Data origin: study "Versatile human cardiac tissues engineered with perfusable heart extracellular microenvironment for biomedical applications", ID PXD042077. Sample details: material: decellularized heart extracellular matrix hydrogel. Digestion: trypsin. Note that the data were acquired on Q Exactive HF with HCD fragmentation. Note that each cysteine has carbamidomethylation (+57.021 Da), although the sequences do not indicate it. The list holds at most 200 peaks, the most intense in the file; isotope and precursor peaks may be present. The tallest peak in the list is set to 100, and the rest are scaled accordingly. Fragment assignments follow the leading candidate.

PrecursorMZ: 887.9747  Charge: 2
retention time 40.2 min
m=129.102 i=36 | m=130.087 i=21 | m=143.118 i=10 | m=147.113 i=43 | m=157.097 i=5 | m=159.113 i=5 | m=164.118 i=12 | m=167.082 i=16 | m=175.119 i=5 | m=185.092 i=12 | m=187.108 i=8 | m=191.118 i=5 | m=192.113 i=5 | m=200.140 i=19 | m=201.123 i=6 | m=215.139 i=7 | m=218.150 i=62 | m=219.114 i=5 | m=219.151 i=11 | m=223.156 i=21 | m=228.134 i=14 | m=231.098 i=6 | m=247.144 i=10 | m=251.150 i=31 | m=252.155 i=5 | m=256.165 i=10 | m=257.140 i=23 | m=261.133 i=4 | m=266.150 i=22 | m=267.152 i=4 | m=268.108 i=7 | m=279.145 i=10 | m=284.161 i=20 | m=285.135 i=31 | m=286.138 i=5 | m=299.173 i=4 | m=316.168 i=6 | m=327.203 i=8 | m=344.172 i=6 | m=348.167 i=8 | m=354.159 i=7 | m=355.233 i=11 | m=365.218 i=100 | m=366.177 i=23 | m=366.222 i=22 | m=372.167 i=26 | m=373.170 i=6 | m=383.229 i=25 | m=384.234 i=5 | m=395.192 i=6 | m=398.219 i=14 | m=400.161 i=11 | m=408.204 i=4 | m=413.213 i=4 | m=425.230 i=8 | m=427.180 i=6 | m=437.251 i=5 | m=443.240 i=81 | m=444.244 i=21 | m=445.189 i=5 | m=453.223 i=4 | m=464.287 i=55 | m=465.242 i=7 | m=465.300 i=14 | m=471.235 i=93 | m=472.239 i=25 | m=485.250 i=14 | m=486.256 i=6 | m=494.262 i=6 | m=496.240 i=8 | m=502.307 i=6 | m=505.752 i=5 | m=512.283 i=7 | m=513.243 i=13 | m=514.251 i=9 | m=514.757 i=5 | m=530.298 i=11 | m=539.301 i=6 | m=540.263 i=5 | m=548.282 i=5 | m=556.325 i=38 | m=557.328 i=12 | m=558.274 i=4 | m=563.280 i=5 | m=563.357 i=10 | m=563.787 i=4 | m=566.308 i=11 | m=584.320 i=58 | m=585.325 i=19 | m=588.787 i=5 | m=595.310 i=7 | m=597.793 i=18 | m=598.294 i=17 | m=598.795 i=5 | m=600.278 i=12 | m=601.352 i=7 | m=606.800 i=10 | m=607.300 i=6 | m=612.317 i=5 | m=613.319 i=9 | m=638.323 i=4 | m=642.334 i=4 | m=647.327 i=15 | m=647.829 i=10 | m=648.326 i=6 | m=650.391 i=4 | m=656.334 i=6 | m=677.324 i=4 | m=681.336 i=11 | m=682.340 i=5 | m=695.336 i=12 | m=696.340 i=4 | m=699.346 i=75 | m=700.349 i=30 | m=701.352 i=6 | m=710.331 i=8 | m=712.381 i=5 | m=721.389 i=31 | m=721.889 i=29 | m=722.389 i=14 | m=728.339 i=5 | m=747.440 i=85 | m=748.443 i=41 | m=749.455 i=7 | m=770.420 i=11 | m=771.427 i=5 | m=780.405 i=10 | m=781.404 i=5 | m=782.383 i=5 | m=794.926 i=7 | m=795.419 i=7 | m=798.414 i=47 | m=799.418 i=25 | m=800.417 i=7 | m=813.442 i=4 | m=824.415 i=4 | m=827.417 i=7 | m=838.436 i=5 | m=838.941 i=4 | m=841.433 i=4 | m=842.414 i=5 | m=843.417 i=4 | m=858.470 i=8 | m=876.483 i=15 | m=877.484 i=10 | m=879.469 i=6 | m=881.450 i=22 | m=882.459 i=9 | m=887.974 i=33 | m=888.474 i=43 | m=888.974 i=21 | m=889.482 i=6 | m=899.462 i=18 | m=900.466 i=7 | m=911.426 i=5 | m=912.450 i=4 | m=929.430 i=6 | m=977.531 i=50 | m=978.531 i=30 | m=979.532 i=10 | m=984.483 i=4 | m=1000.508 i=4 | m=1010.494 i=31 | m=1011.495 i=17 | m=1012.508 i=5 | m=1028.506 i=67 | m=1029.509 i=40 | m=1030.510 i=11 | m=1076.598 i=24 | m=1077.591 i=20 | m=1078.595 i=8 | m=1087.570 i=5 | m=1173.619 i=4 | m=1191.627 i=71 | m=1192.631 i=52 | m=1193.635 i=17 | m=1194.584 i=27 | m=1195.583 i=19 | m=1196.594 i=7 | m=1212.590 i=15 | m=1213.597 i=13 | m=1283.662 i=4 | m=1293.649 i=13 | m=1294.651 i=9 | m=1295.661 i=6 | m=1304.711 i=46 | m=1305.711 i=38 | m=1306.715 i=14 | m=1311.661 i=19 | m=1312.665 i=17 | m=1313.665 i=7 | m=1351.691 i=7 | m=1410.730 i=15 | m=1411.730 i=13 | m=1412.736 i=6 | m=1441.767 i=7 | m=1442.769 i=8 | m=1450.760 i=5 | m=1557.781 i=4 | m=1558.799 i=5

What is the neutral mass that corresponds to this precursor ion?
1773.935 Da [(m/z − 1.00728) × 2].

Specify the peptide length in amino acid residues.
The peptide has 16 residues.

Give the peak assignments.
147.11 y1 +K; 218.15 y2 +A; 365.22 y3 +F; 464.29 y4 +V; 563.36 y5 +V; 650.39 y6 +S; 747.44 y7 +P; 876.48 y8 +E; 977.53 y9 +T; 1076.60 y10 +V; 1191.63 y11 +D; 1304.71 y12 +L; 1441.77 y13 +H; 721.39 y13++; 794.93 y14++ +F; 838.44 y15++ +S; 187.11 b2 +VS; 471.24 b4 +FH; 584.32 b5 +L; 699.35 b6 +D; 798.41 b7 +V; 899.46 b8 +T; 1028.51 b9 +E; 563.28 b10++ +P; 1212.59 b11 +S; 606.80 b11++; 1311.66 b12 +V; 656.33 b12++; 1410.73 b13 +V; 129.10 y1-H2O; 130.09 y1-NH3; 200.14 y2-H2O; 201.12 y2-NH3; 858.47 y8-H2O; 1173.62 y11-H2O; 712.38 y13-H2O++; 316.17 b3-H2O; 453.22 b4-H2O; 566.31 b5-H2O; 681.34 b6-H2O; 780.41 b7-H2O; 881.45 b8-H2O; 1010.49 b9-H2O; 505.75 b9-H2O++; 1194.58 b11-H2O; 597.79 b11-H2O++; 1293.65 b12-H2O; 647.33 b12-H2O++; 159.11 a2; 443.24 a4; 556.33 a5; 770.42 a7; 1000.51 a9; 1283.66 a12; 887.97 p++; 157.10 int PS-CO; 167.08 int PS-H2O; 185.09 int PS; 191.12 int FA-CO; 219.11 int FA; 219.15 int VF-CO; 223.16 int HL-CO; 231.10 int TE; 247.14 int VF; 251.15 int HL; 257.14 int FH-CO; 266.15 int PSV-H2O; 284.16 int PSV; 285.14 int FH; 354.16 int SFH-H2O; 366.18 int HLD; 372.17 int SFH; 383.23 int PSVV; 398.22 int FHL; 465.24 int HLDV; 485.25 int SFHL; 513.24 int FHLD; 530.30 int PSVVF; 252.16 int HL M+1; 267.15 int PSV-H2O M+1; 286.14 int FH M+1; 366.22 y3 M+1; 373.17 int SFH M+1; 384.23 int PSVV M+1; 444.24 a4 M+1; 472.24 b4 M+1; 486.26 int SFHL M+1; 514.25 int FHLD M+1; 557.33 a5 M+1; 585.33 b5 M+1; 598.29 b11-H2O++ M+1; 598.80 b11-H2O++ M+2; 607.30 b11++ M+1; 647.83 b12-H2O++ M+1; 648.33 b12-H2O++ M+2; 682.34 b6-H2O M+1; 700.35 b6 M+1; 701.35 b6 M+2; 721.89 y13++ M+1; 722.39 y13++ M+2; 748.44 y7 M+1; 771.43 a7 M+1; 781.40 b7-H2O M+1; 799.42 b7 M+1; 800.42 b7 M+2; 838.94 y15++ M+1; 877.48 y8 M+1; 882.46 b8-H2O M+1; 888.47 p++ M+1; 888.97 p++ M+2; 889.48 p++ M+3; 900.47 b8 M+1; 978.53 y9 M+1; 979.53 y9 M+2; 1011.50 b9-H2O M+1; 1029.51 b9 M+1; 1030.51 b9 M+2; 1192.63 y11 M+1; 1193.64 y11 M+2; 1195.58 b11-H2O M+1; 1196.59 b11-H2O M+2; 1213.60 b11 M+1; 1294.65 b12-H2O M+1; 1295.66 b12-H2O M+2; 1305.71 y12 M+1; 1306.72 y12 M+2; 1312.67 b12 M+1; 1313.67 b12 M+2; 1411.73 b13 M+1; 1412.74 b13 M+2; 1442.77 y13 M+1

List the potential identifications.
VSFHLDVTEPSVVFAK
Estimated probability: 99%

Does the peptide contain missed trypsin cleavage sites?
Count: 0.

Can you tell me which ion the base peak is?
The annotation at m/z 365.218 is y3, which stands for the last 3 residues (FAK), charge 1+.

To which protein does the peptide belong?
Obscurin (OBSCN, A0A8W4FKS7), residues 1174 to 1189 (shared; other genes: 3).

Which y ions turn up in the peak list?
y1, y2, y3, y4, y5, y6, y7, y8, y9, y10, y11, y12, y13, y14 and y15.